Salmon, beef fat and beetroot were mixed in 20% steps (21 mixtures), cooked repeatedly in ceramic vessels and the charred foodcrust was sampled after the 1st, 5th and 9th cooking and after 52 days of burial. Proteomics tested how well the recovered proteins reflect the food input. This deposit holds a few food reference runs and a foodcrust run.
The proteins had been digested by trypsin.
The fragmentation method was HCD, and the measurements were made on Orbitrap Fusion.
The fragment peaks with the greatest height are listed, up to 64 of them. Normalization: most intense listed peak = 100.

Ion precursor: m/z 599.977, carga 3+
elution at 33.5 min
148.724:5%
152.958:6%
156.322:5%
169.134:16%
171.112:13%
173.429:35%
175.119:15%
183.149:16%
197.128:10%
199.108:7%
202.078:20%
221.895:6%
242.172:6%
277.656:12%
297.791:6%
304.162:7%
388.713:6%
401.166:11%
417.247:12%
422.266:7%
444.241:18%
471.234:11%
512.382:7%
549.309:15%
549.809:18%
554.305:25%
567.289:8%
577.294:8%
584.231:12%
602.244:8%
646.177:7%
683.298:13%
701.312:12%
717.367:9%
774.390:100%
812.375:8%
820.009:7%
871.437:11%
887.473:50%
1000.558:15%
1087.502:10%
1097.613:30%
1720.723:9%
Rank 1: VPTSDGGSPILGYHLER (near certain)
Modified residues: none; Elemental formula: C79H124N22O26; Cleavages seen: 10 of 16; Stretches of unproven order: V1-P2, T3-S8
Peak identities: y1 (175.12) | y2 (304.16) | y3 (417.25) | y4 (554.31) | y4²⁺ (277.66) | y5 (717.37) | y6 (774.39) | y7 (887.47) | y7²⁺ (444.24) | y8 (1000.56) | y9 (1097.61) | y9²⁺ (549.31) | b2 (197.13) | b8 (701.31) | b8-H2O (683.30) | a2 (169.13) | int LG (171.11) | int PT (199.11) | int PTSD (401.17) | int LGYH (471.23) | y9²⁺ 13C (549.81)